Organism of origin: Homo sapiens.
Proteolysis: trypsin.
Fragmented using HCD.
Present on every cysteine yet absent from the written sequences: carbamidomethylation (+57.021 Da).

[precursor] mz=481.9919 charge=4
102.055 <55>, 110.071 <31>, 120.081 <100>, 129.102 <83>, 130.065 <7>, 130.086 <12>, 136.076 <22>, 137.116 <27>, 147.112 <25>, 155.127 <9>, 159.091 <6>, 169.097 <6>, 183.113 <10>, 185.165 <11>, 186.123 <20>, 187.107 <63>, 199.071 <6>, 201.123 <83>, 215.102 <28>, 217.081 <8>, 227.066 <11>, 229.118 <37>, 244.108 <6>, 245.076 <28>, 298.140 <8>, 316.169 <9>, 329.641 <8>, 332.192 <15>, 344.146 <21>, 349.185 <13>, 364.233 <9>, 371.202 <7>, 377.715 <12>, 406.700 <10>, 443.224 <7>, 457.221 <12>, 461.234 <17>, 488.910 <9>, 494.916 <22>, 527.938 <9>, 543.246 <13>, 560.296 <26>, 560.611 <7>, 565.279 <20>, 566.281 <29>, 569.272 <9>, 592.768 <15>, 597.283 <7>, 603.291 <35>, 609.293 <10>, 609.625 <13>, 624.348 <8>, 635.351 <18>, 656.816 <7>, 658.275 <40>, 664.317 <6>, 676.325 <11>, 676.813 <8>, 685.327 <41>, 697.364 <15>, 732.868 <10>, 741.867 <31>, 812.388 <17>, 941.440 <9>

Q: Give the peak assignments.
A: 147.112 is y1 +K | 332.192 is y3 +GQ | 461.234 is y4 +E | 560.296 is y5 +V | 697.364 is y6 +H | 349.185 is y6^2+ | 812.388 is y7 +N(deam) | 406.700 is y7^2+ | 941.440 is y8 +E | 592.768 is y10^2+ +GW | 656.816 is y11^2+ +K | 685.327 is y12^2+ +G | 457.221 is y12^3+ | 741.867 is y13^2+ +L | 494.916 is y13^3+ | 527.938 is y14^3+ +V | 566.281 is y15^3+ +D | 609.293 is y16^3+ +E | 229.118 is b2 +VE | 344.146 is b3 +D | 488.910 is b13^3+ | 129.102 is y1-H2O | 130.086 is y1-NH3 | 443.224 is y4-H2O | 676.325 is y12-H2O^2+ | 676.813 is y12-NH3^2+ | 201.123 is a2 | 186.123 is int GK | 187.107 is int DV-CO | 215.102 is int DV | 217.081 is int ED-CO | 227.066 is int ED-H2O | 244.108 is int GW | 245.076 is int ED | 102.055 is immonium E | 110.071 is immonium H | 159.091 is immonium W | 609.625 is y16^3+ iso1

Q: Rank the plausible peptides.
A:
* VEDVLGKGWEN(deam)HVEGQK (prob. 99%)

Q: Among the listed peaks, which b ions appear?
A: b2, b3 and b13.